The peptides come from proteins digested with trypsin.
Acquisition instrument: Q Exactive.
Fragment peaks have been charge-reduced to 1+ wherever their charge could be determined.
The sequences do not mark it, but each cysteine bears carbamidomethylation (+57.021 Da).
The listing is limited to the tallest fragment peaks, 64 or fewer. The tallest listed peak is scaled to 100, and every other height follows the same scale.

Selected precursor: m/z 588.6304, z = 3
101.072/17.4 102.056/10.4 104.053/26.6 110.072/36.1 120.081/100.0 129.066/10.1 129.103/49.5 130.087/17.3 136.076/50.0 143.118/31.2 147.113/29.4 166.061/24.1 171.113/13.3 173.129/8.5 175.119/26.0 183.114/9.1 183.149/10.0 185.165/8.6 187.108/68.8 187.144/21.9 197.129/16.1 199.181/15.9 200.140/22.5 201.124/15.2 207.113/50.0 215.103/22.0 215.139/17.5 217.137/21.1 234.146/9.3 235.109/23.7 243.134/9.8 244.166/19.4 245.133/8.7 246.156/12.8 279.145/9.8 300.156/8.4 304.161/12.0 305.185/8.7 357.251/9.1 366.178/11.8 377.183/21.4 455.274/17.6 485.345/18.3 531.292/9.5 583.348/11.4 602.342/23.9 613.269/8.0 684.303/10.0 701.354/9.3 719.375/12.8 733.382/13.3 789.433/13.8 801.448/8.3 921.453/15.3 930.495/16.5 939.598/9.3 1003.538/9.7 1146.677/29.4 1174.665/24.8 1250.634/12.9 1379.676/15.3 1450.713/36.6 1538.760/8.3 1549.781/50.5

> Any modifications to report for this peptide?
Negative.

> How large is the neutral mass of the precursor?
1762.869 Da, where the mass equals 3 times (m/z − 1.00728).

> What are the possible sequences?
DVVAESLEKEMEVASK
Reliability: 99%

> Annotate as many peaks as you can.
102.06 immonium E | 104.05 immonium M | 129.10 y1-H2O+ | 130.09 y1-NH3+ | 147.11 y1+ | 187.11 a2+ | 215.10 b2+ | 234.15 y2+ | 300.16 int. VAE | 305.19 y3+ | 1250.63 y11+ | 1379.68 y12+ | 1450.71 y13+ | 1549.78 y14+

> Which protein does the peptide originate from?
Protein kinase, putative (Tb11.01.5650, Q382D0), residues 958 to 973.

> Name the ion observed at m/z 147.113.
m/z 147.113 is identified as y1+, representing the last residue (K), charge 1+.

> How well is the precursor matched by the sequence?
Error in ppm: +2.0 (calculated m/z 588.6292).

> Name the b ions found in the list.
b2.